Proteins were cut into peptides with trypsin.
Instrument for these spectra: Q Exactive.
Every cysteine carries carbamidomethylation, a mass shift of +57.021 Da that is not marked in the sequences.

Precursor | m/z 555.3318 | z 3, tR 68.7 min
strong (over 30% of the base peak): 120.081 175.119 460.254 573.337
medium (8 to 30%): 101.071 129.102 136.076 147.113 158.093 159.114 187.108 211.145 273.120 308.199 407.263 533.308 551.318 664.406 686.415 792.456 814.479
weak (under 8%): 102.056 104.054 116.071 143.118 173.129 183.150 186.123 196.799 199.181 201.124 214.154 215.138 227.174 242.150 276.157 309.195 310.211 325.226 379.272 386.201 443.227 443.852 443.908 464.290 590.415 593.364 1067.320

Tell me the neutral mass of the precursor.
(m/z − 1.00728) × 3 = 1662.974 Da.

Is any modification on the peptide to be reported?
None to report.

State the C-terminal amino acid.
Arginine, R.

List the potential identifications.
  VSPPLVGSIQILGIDR - 99%

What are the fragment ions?
| m/z | ion |
|---|---|
| 101.071 | immonium Q |
| 158.093 | y1-NH3 |
| 159.114 | a2 |
| 173.129 | internal SI-CO |
| 175.119 | y1 |
| 183.150 | internal PL-CO |
| 187.108 | b2 |
| 199.181 | internal IL-CO |
| 201.124 | internal SI |
| 211.145 | internal PL |
| 214.154 | internal IQ-CO |
| 227.174 | internal IL |
| 242.150 | internal IQ |
| 273.120 | y2-NH3 |
| 308.199 | internal PPL |
| 310.211 | internal PLV |
| 386.201 | y3-NH3 |
| 407.263 | internal PPLV |
| 443.227 | y4-NH3 |
| 460.254 | y4 |
| 464.290 | y8++ |
| 551.318 | internal PPLVGS |
| 573.337 | y5 |
| 593.364 | b6 |
| 686.415 | y6 |
| 814.479 | y7 |

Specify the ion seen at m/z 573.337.
The peak at m/z 573.337 is assigned to y5, which represents the last 5 residues (LGIDR), charge 1+.

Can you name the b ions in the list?
b2 and b6.

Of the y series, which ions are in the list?
y1, y4, y5, y6, y7 and y8.

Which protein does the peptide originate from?
Glutamate--tRNA ligase (gltX, A0AA87NMK8, Treponema medium), residues 478 to 493.